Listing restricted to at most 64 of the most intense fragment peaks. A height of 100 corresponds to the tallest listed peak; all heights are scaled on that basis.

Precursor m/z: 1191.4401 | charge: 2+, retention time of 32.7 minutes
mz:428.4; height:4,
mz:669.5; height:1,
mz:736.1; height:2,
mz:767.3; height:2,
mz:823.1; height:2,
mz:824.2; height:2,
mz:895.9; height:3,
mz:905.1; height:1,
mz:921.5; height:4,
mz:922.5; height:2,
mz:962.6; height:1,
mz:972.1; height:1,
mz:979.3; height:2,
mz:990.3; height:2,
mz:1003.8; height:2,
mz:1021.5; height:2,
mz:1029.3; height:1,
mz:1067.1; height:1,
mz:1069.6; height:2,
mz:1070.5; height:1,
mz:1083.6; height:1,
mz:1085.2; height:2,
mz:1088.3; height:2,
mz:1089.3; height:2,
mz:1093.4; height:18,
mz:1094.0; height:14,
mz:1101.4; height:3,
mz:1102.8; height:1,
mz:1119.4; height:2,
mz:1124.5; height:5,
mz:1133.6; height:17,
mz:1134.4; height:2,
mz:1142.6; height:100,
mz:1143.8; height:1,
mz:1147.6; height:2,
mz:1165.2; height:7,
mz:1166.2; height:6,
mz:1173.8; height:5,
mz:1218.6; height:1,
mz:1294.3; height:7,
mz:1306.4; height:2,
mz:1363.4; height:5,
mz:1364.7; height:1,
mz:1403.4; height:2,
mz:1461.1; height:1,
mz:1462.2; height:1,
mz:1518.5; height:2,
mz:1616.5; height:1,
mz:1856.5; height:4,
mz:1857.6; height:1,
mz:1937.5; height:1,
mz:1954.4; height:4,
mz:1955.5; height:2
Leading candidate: SGSEDEMKDADES(+79.97)PGS(+79.97)GDAPLK, probability 99%
Modifications: phosphorylation on S13 and phosphorylation on S16
Theoretical neutral mass: 2380.8655 Da
Matched intensity: 58%
From protein: Calmegin (Clgn, P52194)
Protein's organism: Mus musculus
Observed mass: 2380.866 Da
Fragment ions: 428.4: y4+, 767.3: y7+, 921.5: y9+, 1088.3: y10+, 1165.2: b11+, 1294.3: b12+, 1954.4: b18+, 990.3: y10-H3PO4+, 1119.4: y11-H3PO4+, 1363.4: b13-H3PO4+, 1856.5: b18-H3PO4+, 1142.6: p-H3PO4++, 922.5: y9+ isotope, 1166.2: b11+ isotope, 1857.6: b18-H3PO4+ isotope, 1955.5: b18+ isotope

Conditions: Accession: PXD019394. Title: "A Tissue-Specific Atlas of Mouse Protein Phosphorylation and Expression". The sample originates from Mus musculus. Sample conditions: run type: fraction series; material: testis; extract: phosphopeptides, SCX-IMAC enrichment; fraction: 7. Enzymatic digestion was performed using trypsin. MS2 spectra: CID, acquired on LTQ Orbitrap. Fragments were measured at unit resolution, so match them within 0.5 m/z.